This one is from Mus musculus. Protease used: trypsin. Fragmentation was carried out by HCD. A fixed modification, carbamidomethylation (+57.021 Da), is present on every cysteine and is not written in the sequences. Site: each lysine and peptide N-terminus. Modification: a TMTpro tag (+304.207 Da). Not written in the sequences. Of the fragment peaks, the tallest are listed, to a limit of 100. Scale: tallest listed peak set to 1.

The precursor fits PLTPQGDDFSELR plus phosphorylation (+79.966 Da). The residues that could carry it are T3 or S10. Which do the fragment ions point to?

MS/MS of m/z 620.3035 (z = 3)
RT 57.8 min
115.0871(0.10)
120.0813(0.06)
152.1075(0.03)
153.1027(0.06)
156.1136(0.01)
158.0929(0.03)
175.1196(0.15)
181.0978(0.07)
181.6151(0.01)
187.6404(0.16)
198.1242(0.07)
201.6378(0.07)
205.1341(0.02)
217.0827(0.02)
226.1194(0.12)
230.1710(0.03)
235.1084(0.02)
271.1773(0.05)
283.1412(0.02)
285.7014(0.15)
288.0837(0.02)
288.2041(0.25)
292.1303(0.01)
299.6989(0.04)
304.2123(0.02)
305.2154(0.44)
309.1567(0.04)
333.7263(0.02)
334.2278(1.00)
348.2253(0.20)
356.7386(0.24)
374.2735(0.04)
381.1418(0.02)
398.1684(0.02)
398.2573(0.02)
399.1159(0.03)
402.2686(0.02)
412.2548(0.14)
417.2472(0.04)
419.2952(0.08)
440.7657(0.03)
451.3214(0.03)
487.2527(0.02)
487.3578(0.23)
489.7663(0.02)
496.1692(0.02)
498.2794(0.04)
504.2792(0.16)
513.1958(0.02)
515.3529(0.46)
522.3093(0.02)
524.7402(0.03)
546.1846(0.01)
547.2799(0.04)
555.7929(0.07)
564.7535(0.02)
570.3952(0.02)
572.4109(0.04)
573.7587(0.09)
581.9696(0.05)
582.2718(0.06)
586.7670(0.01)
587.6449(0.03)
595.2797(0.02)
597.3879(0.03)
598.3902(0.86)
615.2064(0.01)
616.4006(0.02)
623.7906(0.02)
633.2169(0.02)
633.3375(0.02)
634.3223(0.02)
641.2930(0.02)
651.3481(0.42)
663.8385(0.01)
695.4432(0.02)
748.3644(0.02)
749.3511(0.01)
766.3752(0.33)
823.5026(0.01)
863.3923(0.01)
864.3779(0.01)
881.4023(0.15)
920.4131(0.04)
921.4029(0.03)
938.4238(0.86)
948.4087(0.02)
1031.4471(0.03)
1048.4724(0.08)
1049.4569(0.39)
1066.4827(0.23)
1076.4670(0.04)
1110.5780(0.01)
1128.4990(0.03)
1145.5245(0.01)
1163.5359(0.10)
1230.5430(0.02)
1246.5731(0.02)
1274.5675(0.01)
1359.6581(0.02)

ion(s): y5 at 651.3481, y6 at 766.3752 and y8 at 938.4238 | fits: T3 | does not fit: S10. T3 is the site: PLT(+79.97)PQGDDFSELR.

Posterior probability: 0.99
Fragment ions: 120.0813 immonium F; 158.0929 y1-NH3; 175.1196 y1; 198.1242 PQ-CO internal; 217.0827 SE internal; 226.1194 PQ internal; 235.1084 FS internal; 271.1773 y2-NH3; 283.1412 PQG internal; 288.0837 GDD internal; 288.2041 y2; 305.2154 intact tag; 374.2735 a1; 398.1684 PQGD internal; 402.2686 b1; 417.2472 y3; 487.2527 y4-NH3; 487.3578 a2; 504.2792 y4; 513.1958 PQGDD internal; 515.3529 b2; 524.7402 y9-H2O++; 573.7587 y10-NH3++; 582.2718 y10++; 587.6449 prec-H3PO4+++; 598.3902 b3-H3PO4; 623.7906 y11-H3PO4++; 633.3375 y5-H2O; 634.3223 y5-NH3; 651.3481 y5; 695.4432 b4-H3PO4; 748.3644 y6-H2O; 749.3511 y6-NH3; 766.3752 y6; 823.5026 b5-H3PO4; 863.3923 y7-H2O; 864.3779 y7-NH3; 881.4023 y7; 920.4131 y8-H2O; 921.4029 y8-NH3; 938.4238 y8; 1048.4724 y9-H2O; 1049.4569 y9-NH3; 1066.4827 y9; 1110.5780 b8-H3PO4; 1145.5245 y10-H2O; 1163.5359 y10; 1246.5731 y11-H3PO4; 1359.6581 y12-H3PO4